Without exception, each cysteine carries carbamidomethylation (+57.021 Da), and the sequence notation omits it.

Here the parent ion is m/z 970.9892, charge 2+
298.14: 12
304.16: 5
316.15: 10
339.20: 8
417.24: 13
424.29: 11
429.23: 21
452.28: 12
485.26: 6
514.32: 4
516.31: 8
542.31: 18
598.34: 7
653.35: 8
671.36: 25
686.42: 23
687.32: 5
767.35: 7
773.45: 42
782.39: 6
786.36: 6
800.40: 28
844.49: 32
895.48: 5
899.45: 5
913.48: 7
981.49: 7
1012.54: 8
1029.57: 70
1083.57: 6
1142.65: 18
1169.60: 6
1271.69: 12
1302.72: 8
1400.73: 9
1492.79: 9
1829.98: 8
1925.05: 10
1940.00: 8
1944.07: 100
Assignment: LIGAEENMALLTEFFDK (probable, 90%)
PTMs: none
Mass error: +1.9 ppm
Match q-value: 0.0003
Source protein: Dynein axonemal heavy chain 17 (Dnah17, Q69Z23)
Species: Mus musculus
Order not fixed by the main ion series: L1-M8, T12-K17
Peak annotations:
786.36,y6
899.45,y7
1012.54,y8
1083.57,y9

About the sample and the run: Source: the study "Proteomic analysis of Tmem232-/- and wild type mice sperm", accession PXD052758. The sample derives from Mus musculus. Sample conditions: material: sperm from caudal epididymis; time: 8 weeks old; multiplexed genotypes: Tmem232 knockout and wild type. The digesting enzyme was trypsin. These spectra were measured on timsTOF Pro. Note that fragments of known charge are reported as if singly charged.